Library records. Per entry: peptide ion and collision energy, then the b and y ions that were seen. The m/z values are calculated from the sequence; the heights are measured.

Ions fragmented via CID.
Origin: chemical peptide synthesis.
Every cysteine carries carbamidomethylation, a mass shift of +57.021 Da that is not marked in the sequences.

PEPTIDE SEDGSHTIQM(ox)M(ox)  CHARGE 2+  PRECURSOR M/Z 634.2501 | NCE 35
```text
(955.412 1000) <b9>
(313.089 680) <y2>
(827.353 660) <b8>
(1102.447 410) <b10>
(441.147 400) <y3>
(526.213 230) <y9++>
(551.727 160) <b10++>
(1051.418 160) <y9>
(613.221 110) <b6>
(936.391 100) <y8>
(655.279 80) <y5>
(714.269 80) <b7>
(332.109 70) <b3>
(554.231 70) <y4>
(792.338 70) <y6>
(217.082 60) <b2>
(468.699 30) <y8++>
(590.734 30) <y10++>
(879.370 30) <y7>
(440.189 20) <y7++>
(476.162 10) <b5>
(478.209 10) <b9++>
```

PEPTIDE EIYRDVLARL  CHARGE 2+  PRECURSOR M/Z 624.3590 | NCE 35
```text
(558.812 1000) <b9++>
(559.838 460) <y9++>
(571.393 400) <y5>
(677.325 340) <b5>
(503.296 140) <y8++>
(686.420 130) <y6>
(960.515 130) <b8>
(889.478 110) <b7>
(472.324 90) <y4>
(562.298 80) <b4>
(359.240 60) <y3>
(776.394 50) <b6>
(421.764 30) <y7++>
(1116.616 30) <b9>
(288.203 20) <y2>
(480.761 20) <b8++>
(243.134 10) <b2>
(339.166 10) <b5++>
(388.701 10) <b6++>
```

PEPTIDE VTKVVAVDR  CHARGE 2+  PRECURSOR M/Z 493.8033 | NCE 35
```text
(559.320 1000) <y5>
(393.745 960) <y7++>
(658.388 820) <y6>
(428.287 440) <b4>
(444.269 360) <y8++>
(460.251 360) <y4>
(786.483 190) <y7>
(329.218 150) <b3>
(527.355 130) <b5>
(175.119 90) <y1>
(389.214 90) <y3>
(812.488 90) <b8>
(290.146 70) <y2>
(230.629 60) <y4++>
(598.392 60) <b6>
(697.461 60) <b7>
(201.123 50) <b2>
(299.700 10) <b6++>
(887.531 10) <y8>
```

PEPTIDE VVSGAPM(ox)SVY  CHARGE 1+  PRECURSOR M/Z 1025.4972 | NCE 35
```text
(612.270 1000) <y5>
(844.423 990) <b9>
(827.360 230) <y8>
(745.355 160) <b8>
(658.323 70) <b7>
(511.287 40) <b6>
(683.307 40) <y6>
(740.328 30) <y7>
(414.235 10) <b5>
```

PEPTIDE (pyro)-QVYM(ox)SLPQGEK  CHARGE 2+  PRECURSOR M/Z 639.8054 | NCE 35
```text
(558.288 1000) <y5>
(534.755 270) <y9++>
(521.206 230) <b4>
(758.404 220) <y7>
(721.323 190) <b6>
(608.238 150) <b5>
(671.372 90) <y6>
(453.223 70) <y8++>
(374.171 60) <b3>
(1132.498 60) <b10>
(333.177 40) <y3>
(905.440 40) <y8>
(461.235 20) <y4>
(946.434 20) <b8>
(1003.455 20) <b9>
```

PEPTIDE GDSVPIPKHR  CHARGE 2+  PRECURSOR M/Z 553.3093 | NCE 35
```text
(747.462 1000) <y6>
(374.235 520) <y6++>
(467.285 440) <y8++>
(537.326 400) <y4>
(312.178 70) <y2>
(359.156 70) <b4>
(260.088 60) <b3>
(524.799 60) <y9++>
(423.769 50) <y7++>
(456.209 40) <b5>
(650.410 40) <y5>
(931.500 40) <b9>
(175.119 30) <y1>
(440.273 30) <y3>
(569.293 30) <b6>
(794.441 20) <b8>
(173.056 10) <b2>
(846.531 10) <y7>
```

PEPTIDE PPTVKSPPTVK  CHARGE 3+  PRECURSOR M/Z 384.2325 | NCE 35
```text
(523.324 1000) <b5>
(305.682 970) <b6++>
(444.282 540) <y4>
(541.334 540) <y5>
(314.687 420) <y6++>
(527.319 380) <y10++>
(395.229 230) <b4>
(628.366 220) <y6>
(354.208 100) <b7++>
(610.356 80) <b6>
(502.792 70) <b10++>
(347.229 60) <y3>
(147.113 50) <y1>
(262.166 50) <b5++>
(478.792 50) <y9++>
(453.258 30) <b9++>
(246.181 20) <y2>
(296.160 20) <b3>
(195.113 10) <b2>
(222.644 10) <y4++>
(428.269 10) <y8++>
```

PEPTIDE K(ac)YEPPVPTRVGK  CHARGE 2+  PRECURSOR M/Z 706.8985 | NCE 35
```text
(950.578 1000) <y9>
(657.404 580) <y6>
(463.219 420) <b3>
(756.473 270) <y7>
(334.176 250) <b2>
(475.793 250) <y9++>
(1079.621 150) <y10>
(853.525 80) <y8>
(560.352 70) <y5>
(1209.663 40) <b10>
(1266.684 40) <b11>
(459.304 30) <y4>
(605.335 30) <b10++>
(540.314 20) <y10++>
(621.846 20) <y11++>
(633.846 20) <b11++>
(1110.594 20) <b9>
(303.203 10) <y3>
(427.266 10) <y8++>
(555.801 10) <b9++>
(954.493 10) <b8>
(1242.684 10) <y11>
```

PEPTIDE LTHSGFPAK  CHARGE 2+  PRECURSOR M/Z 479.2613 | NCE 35
```text
(372.195 1000) <y7++>
(606.325 210) <y6>
(462.271 190) <y4>
(422.719 180) <y8++>
(743.383 130) <y7>
(519.293 90) <y5>
(315.203 70) <y3>
(352.198 70) <b3>
(643.320 70) <b6>
(811.410 70) <b8>
(439.230 60) <b4>
(215.139 40) <b2>
(406.208 40) <b8++>
(147.113 30) <y1>
(844.431 20) <y8>
(218.150 10) <y2>
```

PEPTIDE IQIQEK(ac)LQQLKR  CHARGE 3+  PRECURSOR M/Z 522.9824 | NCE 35
```text
(663.399 1000) <y10++>
(606.857 160) <y9++>
(727.428 140) <y11++>
(242.150 120) <b2>
(542.827 40) <y8++>
(355.234 20) <b3>
(478.306 20) <y7++>
```

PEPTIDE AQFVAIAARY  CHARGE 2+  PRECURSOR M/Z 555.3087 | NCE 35
```text
(464.772 1000) <b9++>
(664.378 390) <y6>
(910.515 360) <y8>
(480.257 290) <y4>
(409.219 250) <y3>
(593.341 240) <y5>
(517.277 230) <b5>
(928.536 220) <b9>
(630.361 210) <b6>
(763.446 200) <y7>
(701.398 190) <b7>
(446.240 150) <b4>
(347.171 140) <b3>
(519.790 130) <y9++>
(338.182 110) <y2>
(772.435 110) <b8>
(200.103 100) <b2>
(455.761 100) <y8++>
(182.081 50) <y1>
(382.227 10) <y7++>
```